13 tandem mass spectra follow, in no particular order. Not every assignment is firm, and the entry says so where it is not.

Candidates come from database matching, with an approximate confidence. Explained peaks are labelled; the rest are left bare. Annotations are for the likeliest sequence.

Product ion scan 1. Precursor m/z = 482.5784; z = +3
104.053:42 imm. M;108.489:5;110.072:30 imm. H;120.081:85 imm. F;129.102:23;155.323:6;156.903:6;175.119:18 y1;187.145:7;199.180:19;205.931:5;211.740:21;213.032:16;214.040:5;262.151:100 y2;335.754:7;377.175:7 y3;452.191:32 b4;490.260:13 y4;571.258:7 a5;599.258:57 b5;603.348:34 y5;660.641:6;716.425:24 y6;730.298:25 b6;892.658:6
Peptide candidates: {"HGE[Methyl]NFMILLDSR": "85%"}
Observed mass: 1444.713 Da

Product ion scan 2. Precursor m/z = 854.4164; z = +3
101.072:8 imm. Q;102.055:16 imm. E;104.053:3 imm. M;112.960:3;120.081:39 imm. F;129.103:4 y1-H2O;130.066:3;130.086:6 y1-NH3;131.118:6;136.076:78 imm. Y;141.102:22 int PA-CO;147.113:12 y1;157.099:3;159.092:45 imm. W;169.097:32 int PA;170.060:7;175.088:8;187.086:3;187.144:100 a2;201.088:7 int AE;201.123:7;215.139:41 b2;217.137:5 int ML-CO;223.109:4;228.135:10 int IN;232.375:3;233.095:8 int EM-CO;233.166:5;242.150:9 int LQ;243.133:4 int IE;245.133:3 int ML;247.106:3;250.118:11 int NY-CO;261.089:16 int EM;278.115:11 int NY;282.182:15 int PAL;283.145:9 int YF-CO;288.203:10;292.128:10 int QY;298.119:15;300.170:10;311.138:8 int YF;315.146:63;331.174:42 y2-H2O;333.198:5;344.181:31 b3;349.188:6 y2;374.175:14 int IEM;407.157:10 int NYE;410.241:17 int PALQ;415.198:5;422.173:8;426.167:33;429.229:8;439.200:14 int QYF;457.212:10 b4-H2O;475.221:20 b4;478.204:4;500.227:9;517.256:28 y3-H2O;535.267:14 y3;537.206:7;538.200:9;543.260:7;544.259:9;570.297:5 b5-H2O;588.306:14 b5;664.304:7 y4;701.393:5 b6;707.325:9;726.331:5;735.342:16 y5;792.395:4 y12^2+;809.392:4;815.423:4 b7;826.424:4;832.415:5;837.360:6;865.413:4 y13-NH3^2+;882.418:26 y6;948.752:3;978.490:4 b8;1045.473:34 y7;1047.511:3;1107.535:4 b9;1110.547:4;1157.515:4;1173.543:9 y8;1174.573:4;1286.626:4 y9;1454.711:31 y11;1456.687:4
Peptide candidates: {"TIEMLINYEPALQYFAEWW[Oxidation]K": "65%", "TIEMLINYEPALQYFAEW[Oxidation]WK": "10%"}
Same sequence; the site is what is uncertain.
Observed mass: 2560.227 Da

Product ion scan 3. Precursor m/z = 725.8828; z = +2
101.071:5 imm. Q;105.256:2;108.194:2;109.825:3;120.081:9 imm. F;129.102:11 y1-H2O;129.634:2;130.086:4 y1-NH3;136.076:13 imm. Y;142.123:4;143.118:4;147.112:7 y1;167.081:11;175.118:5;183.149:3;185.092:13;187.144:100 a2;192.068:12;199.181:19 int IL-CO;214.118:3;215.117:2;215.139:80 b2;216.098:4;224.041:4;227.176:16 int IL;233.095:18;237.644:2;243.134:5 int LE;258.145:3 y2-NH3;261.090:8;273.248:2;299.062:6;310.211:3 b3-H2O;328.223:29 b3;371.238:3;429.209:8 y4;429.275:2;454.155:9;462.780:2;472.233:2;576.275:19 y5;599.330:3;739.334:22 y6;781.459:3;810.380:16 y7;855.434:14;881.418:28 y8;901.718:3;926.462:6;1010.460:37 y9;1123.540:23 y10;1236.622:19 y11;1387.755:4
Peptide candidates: {"TILLEAAYFN[Ammonia-loss]GQK": "60%", "TILLEAAYFNGQ[Ammonia-loss]K": "15%"}
Same sequence; the site is what is uncertain.
Observed mass: 1449.751 Da

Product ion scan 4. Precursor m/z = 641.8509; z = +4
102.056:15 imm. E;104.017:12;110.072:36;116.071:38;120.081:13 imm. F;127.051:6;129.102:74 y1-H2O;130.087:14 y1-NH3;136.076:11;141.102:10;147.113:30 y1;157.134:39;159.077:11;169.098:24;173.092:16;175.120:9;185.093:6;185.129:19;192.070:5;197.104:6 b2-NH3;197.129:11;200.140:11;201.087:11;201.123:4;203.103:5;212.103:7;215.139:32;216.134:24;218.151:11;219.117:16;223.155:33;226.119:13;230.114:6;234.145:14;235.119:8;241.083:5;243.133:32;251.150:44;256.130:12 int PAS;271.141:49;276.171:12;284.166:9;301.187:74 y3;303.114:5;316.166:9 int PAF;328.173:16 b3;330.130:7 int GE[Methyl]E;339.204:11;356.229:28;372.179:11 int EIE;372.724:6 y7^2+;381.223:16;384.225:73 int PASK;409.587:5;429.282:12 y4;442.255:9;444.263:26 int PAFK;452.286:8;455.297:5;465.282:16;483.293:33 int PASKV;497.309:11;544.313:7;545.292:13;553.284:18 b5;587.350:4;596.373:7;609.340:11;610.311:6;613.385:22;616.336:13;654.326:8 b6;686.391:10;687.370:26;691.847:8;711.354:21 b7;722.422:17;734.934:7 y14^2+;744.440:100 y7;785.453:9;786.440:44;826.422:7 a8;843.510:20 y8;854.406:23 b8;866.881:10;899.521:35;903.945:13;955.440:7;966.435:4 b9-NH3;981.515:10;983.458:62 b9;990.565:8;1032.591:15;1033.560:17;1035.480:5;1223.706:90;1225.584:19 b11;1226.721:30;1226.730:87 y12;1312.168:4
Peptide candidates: {"GRNPQTGE[Methyl]EIEIPASKVPAFKPGK": "85%", "GRNPQTGEE[Methyl]IEIPASKVPAFKPGK": "5%"}
Same sequence; the site is what is uncertain.
Observed mass: 2563.374 Da

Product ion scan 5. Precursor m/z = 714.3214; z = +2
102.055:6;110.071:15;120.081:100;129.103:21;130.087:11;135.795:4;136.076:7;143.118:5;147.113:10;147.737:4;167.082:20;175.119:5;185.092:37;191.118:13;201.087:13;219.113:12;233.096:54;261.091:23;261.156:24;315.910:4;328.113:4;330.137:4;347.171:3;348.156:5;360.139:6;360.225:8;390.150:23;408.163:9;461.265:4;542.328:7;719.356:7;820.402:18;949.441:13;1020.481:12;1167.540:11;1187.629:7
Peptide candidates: no peptide assigned
Observed mass: 1426.628 Da

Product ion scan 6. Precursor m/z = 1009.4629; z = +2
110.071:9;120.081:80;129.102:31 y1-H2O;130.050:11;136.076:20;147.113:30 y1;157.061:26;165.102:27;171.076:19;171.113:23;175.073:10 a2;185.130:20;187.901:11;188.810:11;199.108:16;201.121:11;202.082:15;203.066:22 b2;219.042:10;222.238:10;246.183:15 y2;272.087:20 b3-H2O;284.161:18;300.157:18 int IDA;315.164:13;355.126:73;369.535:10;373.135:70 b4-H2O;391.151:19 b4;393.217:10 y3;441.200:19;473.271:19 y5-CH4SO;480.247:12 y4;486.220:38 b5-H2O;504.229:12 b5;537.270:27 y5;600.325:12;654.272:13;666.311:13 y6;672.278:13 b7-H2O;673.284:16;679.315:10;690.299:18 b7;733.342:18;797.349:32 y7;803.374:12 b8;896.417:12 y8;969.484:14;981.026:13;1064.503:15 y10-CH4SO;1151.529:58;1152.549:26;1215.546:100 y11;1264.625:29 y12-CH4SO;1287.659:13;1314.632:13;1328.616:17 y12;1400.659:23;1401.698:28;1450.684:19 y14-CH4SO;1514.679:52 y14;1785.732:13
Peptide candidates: {"N[Deamidated]SSTIDALSTMVMEGSM[Oxidation]VK": "98%"}
Observed mass: 2016.911 Da

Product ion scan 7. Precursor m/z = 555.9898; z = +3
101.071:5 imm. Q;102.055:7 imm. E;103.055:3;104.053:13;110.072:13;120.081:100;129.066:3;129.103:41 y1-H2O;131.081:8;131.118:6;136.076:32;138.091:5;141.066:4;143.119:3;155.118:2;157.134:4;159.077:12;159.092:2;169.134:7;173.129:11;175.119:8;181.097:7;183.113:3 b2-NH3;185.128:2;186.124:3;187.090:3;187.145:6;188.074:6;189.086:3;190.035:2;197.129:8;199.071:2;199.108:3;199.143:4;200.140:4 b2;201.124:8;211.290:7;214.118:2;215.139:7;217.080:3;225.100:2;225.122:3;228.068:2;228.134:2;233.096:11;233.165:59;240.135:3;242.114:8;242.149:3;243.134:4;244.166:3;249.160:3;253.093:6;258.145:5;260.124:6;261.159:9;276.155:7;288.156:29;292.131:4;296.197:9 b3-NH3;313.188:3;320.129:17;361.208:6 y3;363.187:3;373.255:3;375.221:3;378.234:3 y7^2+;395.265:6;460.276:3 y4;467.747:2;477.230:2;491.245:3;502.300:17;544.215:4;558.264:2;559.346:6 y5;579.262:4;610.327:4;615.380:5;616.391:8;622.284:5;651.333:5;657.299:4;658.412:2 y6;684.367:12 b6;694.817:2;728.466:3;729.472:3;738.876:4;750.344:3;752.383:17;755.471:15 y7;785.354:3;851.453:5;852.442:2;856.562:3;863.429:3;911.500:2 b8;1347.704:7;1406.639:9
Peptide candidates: {"KALEQNLNPVVVVN[Deamidated]K": "65%"}
Observed mass: 1664.948 Da

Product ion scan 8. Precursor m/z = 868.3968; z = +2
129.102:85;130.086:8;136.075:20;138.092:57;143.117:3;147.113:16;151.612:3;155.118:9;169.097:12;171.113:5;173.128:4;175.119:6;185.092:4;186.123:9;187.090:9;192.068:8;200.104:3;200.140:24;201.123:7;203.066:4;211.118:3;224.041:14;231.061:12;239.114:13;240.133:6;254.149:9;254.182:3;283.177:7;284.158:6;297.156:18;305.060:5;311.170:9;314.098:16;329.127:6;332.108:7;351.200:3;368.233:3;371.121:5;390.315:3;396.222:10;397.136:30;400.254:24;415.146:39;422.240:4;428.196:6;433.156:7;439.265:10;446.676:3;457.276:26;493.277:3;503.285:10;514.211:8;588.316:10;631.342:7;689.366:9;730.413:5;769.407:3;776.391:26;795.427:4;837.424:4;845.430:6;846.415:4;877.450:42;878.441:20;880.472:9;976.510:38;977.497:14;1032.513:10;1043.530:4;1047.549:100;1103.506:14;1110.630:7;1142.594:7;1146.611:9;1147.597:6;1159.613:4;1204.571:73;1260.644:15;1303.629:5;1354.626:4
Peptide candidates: none found
Observed mass: 1734.779 Da

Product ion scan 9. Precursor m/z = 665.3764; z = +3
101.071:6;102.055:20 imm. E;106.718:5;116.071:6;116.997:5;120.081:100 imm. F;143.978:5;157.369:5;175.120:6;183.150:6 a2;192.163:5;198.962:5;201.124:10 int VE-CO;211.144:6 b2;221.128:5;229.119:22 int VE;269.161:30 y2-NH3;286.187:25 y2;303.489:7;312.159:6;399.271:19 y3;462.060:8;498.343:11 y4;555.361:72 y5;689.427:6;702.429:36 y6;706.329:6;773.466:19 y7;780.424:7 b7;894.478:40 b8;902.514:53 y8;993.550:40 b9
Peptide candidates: {"LPMPIVENVVEAFGVLPR[Methyl]": "80%"}
Observed mass: 1993.107 Da

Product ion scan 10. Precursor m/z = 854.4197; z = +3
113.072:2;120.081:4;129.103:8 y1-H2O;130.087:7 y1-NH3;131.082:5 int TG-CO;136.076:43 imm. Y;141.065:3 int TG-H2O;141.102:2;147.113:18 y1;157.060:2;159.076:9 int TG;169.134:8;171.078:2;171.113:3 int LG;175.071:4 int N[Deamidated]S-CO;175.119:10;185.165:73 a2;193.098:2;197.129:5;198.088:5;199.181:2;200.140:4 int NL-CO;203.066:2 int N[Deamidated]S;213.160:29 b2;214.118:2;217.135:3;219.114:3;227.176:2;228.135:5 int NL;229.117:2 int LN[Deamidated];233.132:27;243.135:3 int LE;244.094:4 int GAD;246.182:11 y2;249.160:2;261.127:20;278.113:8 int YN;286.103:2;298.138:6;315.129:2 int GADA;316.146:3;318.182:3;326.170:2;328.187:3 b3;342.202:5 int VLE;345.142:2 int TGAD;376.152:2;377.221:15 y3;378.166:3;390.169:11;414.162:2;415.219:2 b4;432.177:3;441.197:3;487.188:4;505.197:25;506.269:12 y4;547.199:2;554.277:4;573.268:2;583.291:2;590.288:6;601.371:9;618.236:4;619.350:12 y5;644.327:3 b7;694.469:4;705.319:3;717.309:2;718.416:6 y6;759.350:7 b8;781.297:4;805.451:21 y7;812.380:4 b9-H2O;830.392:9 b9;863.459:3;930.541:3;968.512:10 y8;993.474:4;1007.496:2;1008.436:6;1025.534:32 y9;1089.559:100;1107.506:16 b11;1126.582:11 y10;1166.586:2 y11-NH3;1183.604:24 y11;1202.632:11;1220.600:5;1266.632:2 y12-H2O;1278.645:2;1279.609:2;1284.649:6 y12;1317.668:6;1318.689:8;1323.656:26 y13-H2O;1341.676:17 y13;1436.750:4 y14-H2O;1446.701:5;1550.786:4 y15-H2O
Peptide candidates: {"VLN[Deamidated]STGADAYNLGTGTGYSVLEMVK": "99%"}
Observed mass: 2560.237 Da

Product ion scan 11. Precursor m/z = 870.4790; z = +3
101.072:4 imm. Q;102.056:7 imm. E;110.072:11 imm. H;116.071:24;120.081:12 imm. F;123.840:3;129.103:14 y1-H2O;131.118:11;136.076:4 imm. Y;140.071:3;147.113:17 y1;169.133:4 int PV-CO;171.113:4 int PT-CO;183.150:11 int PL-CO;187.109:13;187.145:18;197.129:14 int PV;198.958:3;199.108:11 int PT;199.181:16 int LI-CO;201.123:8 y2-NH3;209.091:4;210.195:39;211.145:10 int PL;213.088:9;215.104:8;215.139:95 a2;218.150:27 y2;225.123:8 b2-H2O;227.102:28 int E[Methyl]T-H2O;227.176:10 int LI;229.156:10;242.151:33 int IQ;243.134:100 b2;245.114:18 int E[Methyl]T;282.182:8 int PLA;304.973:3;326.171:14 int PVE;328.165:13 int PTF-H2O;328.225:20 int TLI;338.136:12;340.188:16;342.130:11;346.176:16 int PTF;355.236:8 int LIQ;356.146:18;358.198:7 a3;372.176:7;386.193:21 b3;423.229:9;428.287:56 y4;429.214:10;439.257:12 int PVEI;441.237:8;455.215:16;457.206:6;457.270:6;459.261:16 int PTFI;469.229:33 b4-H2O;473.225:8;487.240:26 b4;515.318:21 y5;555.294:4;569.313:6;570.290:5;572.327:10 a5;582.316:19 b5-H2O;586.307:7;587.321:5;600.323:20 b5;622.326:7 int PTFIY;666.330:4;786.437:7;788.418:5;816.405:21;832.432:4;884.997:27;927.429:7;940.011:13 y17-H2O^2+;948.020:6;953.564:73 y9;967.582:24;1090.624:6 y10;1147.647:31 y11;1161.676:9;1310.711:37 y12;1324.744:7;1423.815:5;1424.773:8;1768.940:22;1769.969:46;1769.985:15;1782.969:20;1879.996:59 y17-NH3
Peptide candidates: {"IEE[Methyl]TLIQPTFIYGHPVEISPLAK": "85%"}
Observed mass: 2608.415 Da

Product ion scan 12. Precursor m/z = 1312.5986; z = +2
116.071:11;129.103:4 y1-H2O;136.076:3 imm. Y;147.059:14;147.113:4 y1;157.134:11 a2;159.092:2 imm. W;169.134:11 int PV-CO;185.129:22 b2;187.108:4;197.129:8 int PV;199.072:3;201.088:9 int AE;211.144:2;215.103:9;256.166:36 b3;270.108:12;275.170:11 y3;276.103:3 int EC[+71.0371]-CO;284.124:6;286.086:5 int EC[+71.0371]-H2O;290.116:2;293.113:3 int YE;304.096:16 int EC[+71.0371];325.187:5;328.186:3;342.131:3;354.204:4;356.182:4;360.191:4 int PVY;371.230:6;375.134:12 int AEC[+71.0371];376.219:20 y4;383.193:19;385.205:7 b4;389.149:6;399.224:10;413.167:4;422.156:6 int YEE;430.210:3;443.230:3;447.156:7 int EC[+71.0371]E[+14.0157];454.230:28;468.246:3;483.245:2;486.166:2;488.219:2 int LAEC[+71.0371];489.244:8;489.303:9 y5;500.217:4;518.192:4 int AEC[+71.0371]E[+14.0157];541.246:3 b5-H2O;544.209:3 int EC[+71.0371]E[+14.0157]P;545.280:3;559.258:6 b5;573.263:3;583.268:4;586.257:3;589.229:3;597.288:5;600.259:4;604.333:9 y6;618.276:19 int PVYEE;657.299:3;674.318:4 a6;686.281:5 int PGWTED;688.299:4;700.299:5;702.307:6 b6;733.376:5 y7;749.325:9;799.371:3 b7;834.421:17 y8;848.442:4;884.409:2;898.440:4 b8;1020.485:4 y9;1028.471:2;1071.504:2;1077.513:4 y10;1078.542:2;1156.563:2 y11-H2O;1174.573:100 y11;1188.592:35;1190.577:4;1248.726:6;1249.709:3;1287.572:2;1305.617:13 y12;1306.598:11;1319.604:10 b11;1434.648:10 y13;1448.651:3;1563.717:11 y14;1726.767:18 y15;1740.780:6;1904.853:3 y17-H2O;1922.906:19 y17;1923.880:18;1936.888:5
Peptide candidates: {"ALAEC[+71.0371]E[+14.0157]PVYEEMPGWTEDITGAK": "35%"}
Observed mass: 2623.183 Da

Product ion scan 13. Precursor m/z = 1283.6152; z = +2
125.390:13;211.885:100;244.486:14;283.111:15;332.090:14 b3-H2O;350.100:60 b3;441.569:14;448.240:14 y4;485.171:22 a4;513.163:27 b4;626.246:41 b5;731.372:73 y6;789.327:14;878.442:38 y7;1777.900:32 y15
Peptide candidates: {"SDM[Oxidation]YLYPDLNTFVIFPWTAEK": "90%"}
Observed mass: 2565.216 Da

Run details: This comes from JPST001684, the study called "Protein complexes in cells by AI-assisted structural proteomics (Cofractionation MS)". In terms of species, the sample is from Bacillus subtilis subsp. subtilis str. 168. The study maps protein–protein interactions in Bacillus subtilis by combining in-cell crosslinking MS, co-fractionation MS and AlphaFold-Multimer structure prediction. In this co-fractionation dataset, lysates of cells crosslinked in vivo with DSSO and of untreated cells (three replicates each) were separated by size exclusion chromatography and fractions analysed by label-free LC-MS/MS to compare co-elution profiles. Digested with trypsin. For these measurements the instrument was Q Exactive.